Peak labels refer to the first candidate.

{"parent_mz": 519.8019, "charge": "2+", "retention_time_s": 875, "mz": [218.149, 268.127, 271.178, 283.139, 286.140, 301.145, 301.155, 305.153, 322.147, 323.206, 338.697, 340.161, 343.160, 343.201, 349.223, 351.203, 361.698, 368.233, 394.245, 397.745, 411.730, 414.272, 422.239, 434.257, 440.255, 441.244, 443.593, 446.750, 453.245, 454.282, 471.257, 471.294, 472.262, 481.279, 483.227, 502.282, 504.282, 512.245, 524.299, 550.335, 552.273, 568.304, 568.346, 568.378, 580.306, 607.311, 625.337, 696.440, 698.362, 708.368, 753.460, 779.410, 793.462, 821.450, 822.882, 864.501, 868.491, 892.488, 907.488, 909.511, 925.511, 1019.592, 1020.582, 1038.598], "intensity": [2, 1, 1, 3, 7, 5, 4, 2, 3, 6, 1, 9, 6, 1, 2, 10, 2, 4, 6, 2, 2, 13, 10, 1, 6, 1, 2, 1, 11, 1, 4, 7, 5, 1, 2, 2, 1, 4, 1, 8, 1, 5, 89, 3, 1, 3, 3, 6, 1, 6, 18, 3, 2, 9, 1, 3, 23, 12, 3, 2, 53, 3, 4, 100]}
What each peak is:
- y2 +AK, 218.149
- y4 +PV, 414.272
- y5 +G, 471.294
- y6 +P, 568.346
- y7 +K, 696.440
- y8 +G, 753.460
- y9 +D, 868.491
- y10 +G, 925.511
- b3 +LGD, 286.140
- b4 +G, 343.160
- b5 +K, 471.257
- b6 +P, 568.304
- b7 +G, 625.337
- b8 2+ +P, 361.698
- b9 +V, 821.450
- b10 +A, 892.488
- b10 2+, 446.750
- y10-H2O, 907.488
- b3-H2O, 268.127
- b5-H2O, 453.245
- a9, 793.462
- parent, 1038.598
- internal PGPV, 351.203
- internal PGPVA, 422.239
Proposed peptide: LGDGKPGPVAK
Est. probability: 0.99
Other candidates: nothing close
Modifications: none
Mass error: +2.2 ppm
Intensity explained: 77%
Bond coverage: 10 of 10
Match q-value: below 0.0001
Observed mass: 1037.589 Da

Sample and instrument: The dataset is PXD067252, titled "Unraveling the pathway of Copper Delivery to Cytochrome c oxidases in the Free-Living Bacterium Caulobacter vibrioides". The biological source of the sample is Caulobacter vibrioides NA1000. Sample details: strain: NA1000; material: whole cells. Digestion of the proteins employed trypsin. Mass spectrometer used: timsTOF Pro.